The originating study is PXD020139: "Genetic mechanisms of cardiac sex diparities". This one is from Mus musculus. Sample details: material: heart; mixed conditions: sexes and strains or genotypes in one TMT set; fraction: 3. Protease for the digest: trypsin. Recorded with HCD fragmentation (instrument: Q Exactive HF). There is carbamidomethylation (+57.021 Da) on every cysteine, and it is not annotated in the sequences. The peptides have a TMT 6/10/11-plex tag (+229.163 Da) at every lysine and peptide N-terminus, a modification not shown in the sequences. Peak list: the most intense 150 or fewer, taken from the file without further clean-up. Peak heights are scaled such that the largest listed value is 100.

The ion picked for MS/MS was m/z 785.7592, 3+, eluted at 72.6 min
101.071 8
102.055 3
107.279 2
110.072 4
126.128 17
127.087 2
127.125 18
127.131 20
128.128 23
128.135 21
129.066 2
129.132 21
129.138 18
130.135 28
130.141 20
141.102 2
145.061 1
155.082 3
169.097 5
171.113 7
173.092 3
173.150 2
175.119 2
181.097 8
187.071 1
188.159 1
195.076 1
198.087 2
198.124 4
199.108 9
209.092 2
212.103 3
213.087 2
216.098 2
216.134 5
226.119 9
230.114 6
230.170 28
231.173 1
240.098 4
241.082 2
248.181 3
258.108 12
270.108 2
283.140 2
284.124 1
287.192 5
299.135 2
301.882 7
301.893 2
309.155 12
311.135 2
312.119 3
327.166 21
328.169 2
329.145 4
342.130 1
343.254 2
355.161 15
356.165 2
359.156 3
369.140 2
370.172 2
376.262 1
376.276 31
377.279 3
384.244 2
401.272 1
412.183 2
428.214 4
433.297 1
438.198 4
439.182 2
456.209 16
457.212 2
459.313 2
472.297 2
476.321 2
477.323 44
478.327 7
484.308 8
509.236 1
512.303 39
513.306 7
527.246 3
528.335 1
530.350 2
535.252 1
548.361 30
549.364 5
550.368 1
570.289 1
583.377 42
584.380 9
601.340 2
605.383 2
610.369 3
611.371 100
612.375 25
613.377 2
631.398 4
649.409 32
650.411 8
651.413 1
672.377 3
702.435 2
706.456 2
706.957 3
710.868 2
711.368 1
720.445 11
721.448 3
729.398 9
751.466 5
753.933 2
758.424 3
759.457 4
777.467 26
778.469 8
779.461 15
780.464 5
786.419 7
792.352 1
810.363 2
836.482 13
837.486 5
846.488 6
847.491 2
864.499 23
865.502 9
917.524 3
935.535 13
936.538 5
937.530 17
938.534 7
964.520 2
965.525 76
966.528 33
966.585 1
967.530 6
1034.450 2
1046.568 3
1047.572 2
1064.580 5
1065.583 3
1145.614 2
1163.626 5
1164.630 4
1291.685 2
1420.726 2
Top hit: GPQVPAGEPTQEASGATATK
Probability: 99%
Other contenders: none
Elemental formula: C95[13C]8H169N25[15N]2O35 | Calculated monoisotopic mass: 2354.2483 Da | Backbone bonds with an ion: 17 of 19 | Protein: ATP-binding cassette sub-family D member 1 (Abcd1, P48410) | Position in protein: 45-64 | Organism: Mus musculus | Observed mass: 2354.256 Da
Interpreted peaks:
376.276 → y1
477.323 → y2
548.361 → y3
649.409 → y4
720.445 → y5
777.467 → y6
864.499 → y7
935.535 → y8
1064.580 → y9
287.192 → b1
384.244 → b2
512.303 → b3
611.371 → b4
779.461 → b6
836.482 → b7
965.525 → b8
1163.626 → b10
1291.685 → b11
1420.726 → b12
459.313 → y2-H2O
530.350 → y3-H2O
631.398 → y4-H2O
702.435 → y5-H2O
759.457 → y6-H2O
846.488 → y7-H2O
917.524 → y8-H2O
1046.568 → y9-H2O
1145.614 → b10-H2O
484.308 → a3
583.377 → a4
751.466 → a6
937.530 → a8
129.066 → internal-AG
141.102 → internal-PA-CO
145.061 → internal-SG
155.082 → internal-AT-H2O
169.097 → internal-PA
171.113 → internal-PT-CO
173.092 → internal-AT
181.097 → internal-PT-H2O
187.071 → internal-GE
198.087 → internal-ASG-H2O
198.124 → internal-PQ-CO
199.108 → internal-PT
212.103 → internal-TQ-H2O
216.098 → internal-ASG
226.119 → internal-PQ
230.114 → internal-TQ
240.098 → internal-QE-H2O
258.108 → internal-QE
284.124 → internal-GEP
309.155 → internal-PTQ-H2O
311.135 → internal-QEA-H2O
327.166 → internal-PTQ
329.145 → internal-QEA
355.161 → internal-PAGE
359.156 → internal-TQE
456.209 → internal-EPTQ
527.246 → internal-PTQEA
101.071 → Imm-Q
102.055 → Imm-E
230.170 → whole tag
126.128 → reporter
127.125 → reporter
127.131 → reporter
128.128 → reporter
128.135 → reporter
129.132 → reporter
129.138 → reporter
130.135 → reporter
130.141 → reporter
231.173 → whole tag 13C
328.169 → internal-PTQ 13C
356.165 → internal-PAGE 13C
377.279 → y1 13C
457.212 → internal-EPTQ 13C
478.327 → y2 13C
513.306 → b3 13C
549.364 → y3 13C
550.368 → y3 13C2
584.380 → a4 13C
612.375 → b4 13C
613.377 → b4 13C2
650.411 → y4 13C
651.413 → y4 13C2
721.448 → y5 13C
778.469 → y6 13C
780.464 → b6 13C
837.486 → b7 13C
847.491 → y7-H2O 13C
865.502 → y7 13C
936.538 → y8 13C
938.534 → a8 13C
966.528 → b8 13C
967.530 → b8 13C2
1047.572 → y9-H2O 13C
1065.583 → y9 13C
1164.630 → b10 13C